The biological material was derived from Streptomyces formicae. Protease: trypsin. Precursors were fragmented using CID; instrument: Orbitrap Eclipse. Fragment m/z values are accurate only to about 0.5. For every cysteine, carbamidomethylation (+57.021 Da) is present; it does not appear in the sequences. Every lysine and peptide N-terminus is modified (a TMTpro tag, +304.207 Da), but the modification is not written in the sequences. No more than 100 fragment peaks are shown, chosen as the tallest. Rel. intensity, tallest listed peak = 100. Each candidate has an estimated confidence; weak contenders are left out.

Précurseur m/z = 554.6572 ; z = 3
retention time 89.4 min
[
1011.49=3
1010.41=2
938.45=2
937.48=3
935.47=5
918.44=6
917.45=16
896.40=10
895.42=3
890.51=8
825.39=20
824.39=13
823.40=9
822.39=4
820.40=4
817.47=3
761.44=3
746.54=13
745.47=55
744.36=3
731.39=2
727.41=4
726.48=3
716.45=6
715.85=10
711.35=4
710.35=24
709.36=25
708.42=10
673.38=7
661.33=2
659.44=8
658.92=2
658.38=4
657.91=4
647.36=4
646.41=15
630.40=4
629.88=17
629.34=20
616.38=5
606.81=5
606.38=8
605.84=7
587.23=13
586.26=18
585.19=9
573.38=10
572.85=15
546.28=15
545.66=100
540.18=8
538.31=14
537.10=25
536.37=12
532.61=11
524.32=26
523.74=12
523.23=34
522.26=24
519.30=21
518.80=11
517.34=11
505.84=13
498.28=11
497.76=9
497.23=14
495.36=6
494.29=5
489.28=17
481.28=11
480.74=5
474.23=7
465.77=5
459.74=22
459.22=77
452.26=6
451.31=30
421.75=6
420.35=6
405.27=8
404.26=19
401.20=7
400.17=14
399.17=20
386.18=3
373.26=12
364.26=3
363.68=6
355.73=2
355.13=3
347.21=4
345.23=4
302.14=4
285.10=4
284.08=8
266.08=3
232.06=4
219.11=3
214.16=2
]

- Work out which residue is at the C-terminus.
  Arginine, symbol R.

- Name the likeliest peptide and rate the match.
  LVEVPFGAAELGR, probability 99%

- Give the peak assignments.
  y2 +GR 232.06
y3 +L 345.23
y4 +E 474.23
y5 +A 545.66
y6 +A 616.38
y7 +G 673.38
y8 +F 820.40
y9 +P 917.45
y9²⁺ 459.22
y11²⁺ +EV 573.38
b2 +LV 517.34
b3 +E 646.41
b4 +V 745.47
b7²⁺ +PFG 523.74
b11²⁺ 715.85
a2 489.28
b3 iso1 647.36
b4 iso1 746.54
y9 iso1 918.44

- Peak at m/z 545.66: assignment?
  The identity of the m/z 545.66 peak is y5: the last 5 residues (AELGR), charge 1+.

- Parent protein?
  Condensation protein (KY5_2493, A0A291Q708), residues 299 to 311.

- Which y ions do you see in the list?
  y2, y3, y4, y5, y6, y7, y8, y9 and y11.